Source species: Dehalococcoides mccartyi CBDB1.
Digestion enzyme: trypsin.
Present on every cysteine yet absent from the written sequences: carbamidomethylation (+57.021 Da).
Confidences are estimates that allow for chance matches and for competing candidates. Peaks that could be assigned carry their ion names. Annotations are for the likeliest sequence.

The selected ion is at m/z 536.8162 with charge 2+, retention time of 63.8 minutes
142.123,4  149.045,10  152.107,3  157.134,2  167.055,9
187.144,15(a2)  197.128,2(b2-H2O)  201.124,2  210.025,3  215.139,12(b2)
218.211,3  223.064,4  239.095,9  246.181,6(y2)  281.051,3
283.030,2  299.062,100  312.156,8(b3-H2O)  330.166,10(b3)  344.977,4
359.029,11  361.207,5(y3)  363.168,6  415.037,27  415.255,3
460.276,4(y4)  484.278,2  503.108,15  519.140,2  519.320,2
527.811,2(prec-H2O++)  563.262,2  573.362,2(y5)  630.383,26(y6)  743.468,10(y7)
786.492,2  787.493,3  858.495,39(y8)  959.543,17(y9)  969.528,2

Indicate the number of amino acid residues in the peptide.
Residues: 10.

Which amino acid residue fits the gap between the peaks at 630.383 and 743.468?
The peaks are 113.085 apart, matching leucine or isoleucine (L/I) with residue mass 113.084.

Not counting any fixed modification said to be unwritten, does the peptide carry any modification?
No reportable modification.

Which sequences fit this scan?
LTDLGLVDVK (near certain, 99%)

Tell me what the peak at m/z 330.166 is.
At m/z 330.166: b3, corresponding to the first 3 residues (LTD), charge 1+.